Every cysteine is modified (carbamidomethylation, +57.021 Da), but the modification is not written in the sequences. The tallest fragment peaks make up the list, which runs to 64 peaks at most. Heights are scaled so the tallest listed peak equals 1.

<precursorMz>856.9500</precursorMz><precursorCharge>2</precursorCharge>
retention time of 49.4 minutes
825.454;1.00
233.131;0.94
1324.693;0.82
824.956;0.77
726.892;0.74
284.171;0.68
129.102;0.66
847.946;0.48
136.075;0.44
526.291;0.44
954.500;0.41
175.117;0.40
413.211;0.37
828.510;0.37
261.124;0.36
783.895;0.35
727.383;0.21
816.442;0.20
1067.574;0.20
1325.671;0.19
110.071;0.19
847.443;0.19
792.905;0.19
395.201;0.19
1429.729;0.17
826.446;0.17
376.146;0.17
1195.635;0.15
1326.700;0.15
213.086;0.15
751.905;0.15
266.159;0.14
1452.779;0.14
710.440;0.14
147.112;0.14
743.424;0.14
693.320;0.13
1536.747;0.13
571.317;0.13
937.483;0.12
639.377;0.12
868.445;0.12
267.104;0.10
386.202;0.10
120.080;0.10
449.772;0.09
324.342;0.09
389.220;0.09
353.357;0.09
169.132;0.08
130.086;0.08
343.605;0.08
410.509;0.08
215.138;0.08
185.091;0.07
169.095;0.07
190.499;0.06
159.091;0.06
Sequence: M(ox)IKEQIEWLIEHK
Confidence: firm
PTMs: oxidation on M1 | Calculated mass: 1711.8967 Da | Bond coverage: 11 of 12 | Protein's organism: Homo sapiens
Peak annotations:
825.454;1.00 y6+
233.131;0.94 a2+
1324.693;0.82 y10+
824.956;0.77 parent-CH4SO++
726.892;0.74 y11++
284.171;0.68 y2+
129.102;0.66 y1-H2O+
847.946;0.48 parent-H2O++
136.075;0.44 unknown
526.291;0.44 y4+
954.500;0.41 y7+
175.117;0.40 unknown
413.211;0.37 y3+
828.510;0.37 unknown
261.124;0.36 b2+
783.895;0.35 b12++
727.383;0.21 unknown
816.442;0.20 unknown
1067.574;0.20 y8+
1325.671;0.19 unknown
110.071;0.19 imm H
847.443;0.19 unknown
792.905;0.19 unknown
395.201;0.19 y3-H2O+
1429.729;0.17 b11+
826.446;0.17 unknown
376.146;0.17 unknown
1195.635;0.15 y9+
1326.700;0.15 unknown
213.086;0.15 unknown
751.905;0.15 unknown
266.159;0.14 y2-H2O+
1452.779;0.14 y11+
710.440;0.14 unknown
147.112;0.14 y1+
743.424;0.14 unknown
693.320;0.13 unknown
1536.747;0.13 unknown
571.317;0.13 unknown
937.483;0.12 y7-NH3+
639.377;0.12 y5+
868.445;0.12 unknown
267.104;0.10 EH internal
386.202;0.10 KEQ internal
120.080;0.10 unknown
449.772;0.09 unknown
324.342;0.09 unknown
389.220;0.09 b3+
353.357;0.09 unknown
169.132;0.08 unknown
130.086;0.08 y1-NH3+
343.605;0.08 unknown
410.509;0.08 unknown
215.138;0.08 unknown
185.091;0.07 unknown
169.095;0.07 unknown
190.499;0.06 unknown
159.091;0.06 imm W

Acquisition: Species of origin: Homo sapiens. The proteins underwent trypsin digestion. Fragmented using HCD.